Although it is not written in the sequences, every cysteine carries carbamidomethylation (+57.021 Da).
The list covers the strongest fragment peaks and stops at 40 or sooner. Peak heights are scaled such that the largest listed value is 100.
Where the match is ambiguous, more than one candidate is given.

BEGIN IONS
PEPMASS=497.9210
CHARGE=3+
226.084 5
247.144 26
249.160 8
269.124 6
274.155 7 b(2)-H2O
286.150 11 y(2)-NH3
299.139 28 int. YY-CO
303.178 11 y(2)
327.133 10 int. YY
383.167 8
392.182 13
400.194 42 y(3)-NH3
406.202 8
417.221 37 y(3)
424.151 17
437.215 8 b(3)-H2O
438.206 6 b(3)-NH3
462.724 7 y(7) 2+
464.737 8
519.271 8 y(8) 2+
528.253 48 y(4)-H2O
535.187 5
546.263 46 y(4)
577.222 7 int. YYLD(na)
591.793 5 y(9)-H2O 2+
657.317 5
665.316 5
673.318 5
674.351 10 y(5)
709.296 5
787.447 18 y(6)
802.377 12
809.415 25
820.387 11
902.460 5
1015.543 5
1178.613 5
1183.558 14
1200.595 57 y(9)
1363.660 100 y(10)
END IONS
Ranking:
#1 KYYLDLKENQR with a sodium ion in place of a proton (+21.982 Da); the site is not settled, probability 0.90

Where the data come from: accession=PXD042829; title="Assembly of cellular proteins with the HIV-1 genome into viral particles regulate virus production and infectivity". Species: Homo sapiens. The digestion used trypsin. MS used: Q Exactive. These are deconvoluted peaks, so an ion of higher charge, the precursor included, can appear at its 1+ m/z.